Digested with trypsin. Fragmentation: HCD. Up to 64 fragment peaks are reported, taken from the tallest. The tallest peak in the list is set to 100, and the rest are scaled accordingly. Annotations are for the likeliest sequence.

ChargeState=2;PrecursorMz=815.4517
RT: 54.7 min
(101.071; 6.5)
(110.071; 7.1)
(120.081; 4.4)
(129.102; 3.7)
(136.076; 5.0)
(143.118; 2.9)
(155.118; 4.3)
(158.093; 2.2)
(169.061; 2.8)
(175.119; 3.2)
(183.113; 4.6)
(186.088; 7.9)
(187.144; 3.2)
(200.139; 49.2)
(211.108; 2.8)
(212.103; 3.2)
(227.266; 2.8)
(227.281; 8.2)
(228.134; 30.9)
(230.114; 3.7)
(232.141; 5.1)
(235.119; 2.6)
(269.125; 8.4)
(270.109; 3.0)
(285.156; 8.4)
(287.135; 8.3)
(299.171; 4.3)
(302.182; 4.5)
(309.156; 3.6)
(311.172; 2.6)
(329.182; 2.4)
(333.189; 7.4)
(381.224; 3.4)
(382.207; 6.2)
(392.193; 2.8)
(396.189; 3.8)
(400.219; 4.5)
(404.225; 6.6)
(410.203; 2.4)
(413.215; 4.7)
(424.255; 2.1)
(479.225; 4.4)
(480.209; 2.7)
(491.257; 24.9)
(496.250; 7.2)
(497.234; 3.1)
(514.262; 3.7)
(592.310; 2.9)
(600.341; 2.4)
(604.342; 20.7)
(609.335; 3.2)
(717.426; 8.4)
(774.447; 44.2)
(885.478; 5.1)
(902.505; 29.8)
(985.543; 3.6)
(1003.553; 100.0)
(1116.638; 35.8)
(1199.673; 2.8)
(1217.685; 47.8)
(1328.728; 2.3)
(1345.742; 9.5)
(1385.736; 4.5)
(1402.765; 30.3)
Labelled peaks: 101.071 Q immonium; 158.093 y1-NH3+; 175.119 y1+; 186.088 int GQ; 200.139 a2+; 211.108 b2-NH3+; 212.103 int QT-H2O; 228.134 b2+; 230.114 int QT; 232.141 y2+; 269.125 int GQT-H2O; 285.156 b3+; 287.135 int GQT; 299.171 int LGQ; 333.189 y3+; 396.189 b4-NH3+; 400.219 int LGQT; 404.225 y4+; 413.215 b4+; 491.257 y5+; 496.250 b5-H2O+; 497.234 b5-NH3+; 514.262 b5+; 600.341 y12-H2O++; 604.342 y6+; 717.426 y7+; 774.447 y8+; 885.478 y9-NH3+; 902.505 y9+; 985.543 y10-H2O+; 1003.553 y10+; 1116.638 y11+; 1199.673 y12-H2O+; 1217.685 y12+; 1328.728 y13-NH3+; 1345.742 y13+; 1385.736 y14-NH3+; 1402.765 y14+
Proposed peptide: NLGQTITQGIISATGR (prob. 0.99)
Modifications: none | Precursor error: +2.6 ppm | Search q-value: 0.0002 | Observed mass: 1628.889 Da | Residues the ladder does not order: N1-L2